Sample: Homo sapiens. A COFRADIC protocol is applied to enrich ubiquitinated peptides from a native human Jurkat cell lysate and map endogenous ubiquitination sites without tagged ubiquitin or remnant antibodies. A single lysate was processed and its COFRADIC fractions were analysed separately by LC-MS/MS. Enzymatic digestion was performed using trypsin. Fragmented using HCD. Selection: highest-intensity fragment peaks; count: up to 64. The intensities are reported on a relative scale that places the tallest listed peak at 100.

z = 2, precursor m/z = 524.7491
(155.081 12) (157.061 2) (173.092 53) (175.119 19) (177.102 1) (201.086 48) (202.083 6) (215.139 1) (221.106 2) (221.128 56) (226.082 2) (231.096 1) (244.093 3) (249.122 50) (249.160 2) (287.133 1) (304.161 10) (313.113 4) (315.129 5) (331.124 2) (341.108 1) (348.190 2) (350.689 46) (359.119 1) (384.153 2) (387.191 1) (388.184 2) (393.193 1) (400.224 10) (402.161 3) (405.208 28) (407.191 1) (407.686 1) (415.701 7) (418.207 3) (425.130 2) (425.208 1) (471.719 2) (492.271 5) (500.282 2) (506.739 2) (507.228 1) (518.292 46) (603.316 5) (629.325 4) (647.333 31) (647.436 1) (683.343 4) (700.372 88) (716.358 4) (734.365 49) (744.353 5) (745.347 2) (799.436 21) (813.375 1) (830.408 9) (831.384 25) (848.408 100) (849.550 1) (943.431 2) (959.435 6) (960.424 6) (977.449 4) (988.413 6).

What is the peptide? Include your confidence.
AENSQ[Deamidated]LTER [very high, 99%]

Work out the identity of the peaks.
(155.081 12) [?] (157.061 2) [?] (173.092 53) [a2] (175.119 19) [y1] (177.102 1) [?] (201.086 48) [b2] (202.083 6) [int. NS] (215.139 1) [int. LT] (221.106 2) [?] (221.128 56) [?] (226.082 2) [int. EN-H2O] (231.096 1) [int. TE] (244.093 3) [int. EN] (249.122 50) [?] (249.160 2) [?] (287.133 1) [a3] (304.161 10) [y2] (313.113 4) [int. ENS-H2O] (315.129 5) [b3] (331.124 2) [int. ENS] (341.108 1) [?] (348.190 2) [?] (350.689 46) [?] (359.119 1) [?] (384.153 2) [b4-H2O] (387.191 1) [?] (388.184 2) [y3-NH3] (393.193 1) [?] (400.224 10) [?] (402.161 3) [b4] (405.208 28) [y3] (407.191 1) [?] (407.686 1) [?] (415.701 7) [y7-H2O++] (418.207 3) [?] (425.130 2) [?] (425.208 1) [?] (471.719 2) [?] (492.271 5) [?] (500.282 2) [y4-H2O] (506.739 2) [?] (507.228 1) [?] (518.292 46) [y4] (603.316 5) [?] (629.325 4) [y5-H2O] (647.333 31) [y5] (647.436 1) [?] (683.343 4) [?] (700.372 88) [?] (716.358 4) [y6-H2O] (734.365 49) [y6] (744.353 5) [?] (745.347 2) [?] (799.436 21) [?] (813.375 1) [?] (830.408 9) [?] (831.384 25) [y7-NH3] (848.408 100) [y7] (849.550 1) [?] (943.431 2) [?] (959.435 6) [y8-H2O] (960.424 6) [y8-NH3] (977.449 4) [y8] (988.413 6) [?].

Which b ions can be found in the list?
b2, b3 and b4.